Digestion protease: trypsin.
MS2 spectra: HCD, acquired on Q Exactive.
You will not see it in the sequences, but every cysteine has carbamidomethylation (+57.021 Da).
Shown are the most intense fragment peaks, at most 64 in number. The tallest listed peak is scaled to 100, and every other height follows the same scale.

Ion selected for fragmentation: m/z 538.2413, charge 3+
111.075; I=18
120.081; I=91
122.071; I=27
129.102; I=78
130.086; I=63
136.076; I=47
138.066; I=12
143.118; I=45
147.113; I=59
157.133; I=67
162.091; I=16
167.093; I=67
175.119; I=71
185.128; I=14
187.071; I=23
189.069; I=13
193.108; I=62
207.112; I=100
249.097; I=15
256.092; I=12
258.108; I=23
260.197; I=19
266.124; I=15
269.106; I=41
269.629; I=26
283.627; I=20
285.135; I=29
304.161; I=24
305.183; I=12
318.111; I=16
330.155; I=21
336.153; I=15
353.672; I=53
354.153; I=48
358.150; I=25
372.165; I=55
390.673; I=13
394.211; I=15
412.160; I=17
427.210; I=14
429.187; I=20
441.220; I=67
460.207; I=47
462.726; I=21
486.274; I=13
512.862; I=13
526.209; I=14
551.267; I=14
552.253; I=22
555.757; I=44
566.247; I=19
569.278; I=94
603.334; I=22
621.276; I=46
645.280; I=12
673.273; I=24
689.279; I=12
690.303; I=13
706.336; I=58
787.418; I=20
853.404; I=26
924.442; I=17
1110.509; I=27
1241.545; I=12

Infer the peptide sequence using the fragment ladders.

The precursor is at m/z 538.2413, its charge is 3+, and its neutral mass is 1611.702 Da.

Take water plus a proton (19.018) as the start and read the y series from the C-terminus:
y1 175.119: +156.101 = R
y2 304.161: +129.042 = E
y3 441.220: +137.059 = H
y4 569.278: +128.058 = Q
y5 706.336: +137.058 = H
y6 853.404: +147.068 = F
y7 924.442: +71.038 = A
y? 1110.509: +186.067 = a mass that would fit W, or A + D, or E + G
y? 1241.545: +131.036 = M
Interval from the last y ion to the full peptide (MH+): 371.16 = residues left unassigned

Reading, N- to C-terminus: <371.16>M<186.067>AFHQHER (unresolved stretches are given as masses).

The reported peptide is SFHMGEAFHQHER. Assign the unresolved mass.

371.16 Da is SFH, whose residues add up to 371.159.
186.067 Da is GE, whose residues add up to 186.064.
Whole peptide: calculated 1611.700 Da, measured 1611.702.

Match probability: 99%
Labelled peaks: 175.119 y(1); 304.161 y(2); 441.220 y(3); 569.278 y(4); 706.336 y(5); 353.672 y(5)^2; 853.404 y(6); 427.210 y(6)^2; 924.442 y(7); 462.726 y(7)^2; 1110.509 y(9); 555.757 y(9)^2; 1241.545 y(10); 621.276 y(10)^2; 460.207 y(11)^3; 372.165 b(3); 551.267 y(4)-H2O; 552.253 y(4)-NH3; 354.153 b(3)-H2O; 207.112 a(2); 187.071 internal GE; 189.069 internal MG; 258.108 internal GEA; 266.124 internal HQ; 269.106 internal HM; 285.135 internal FH; 318.111 internal MGE; 120.081 Imm-F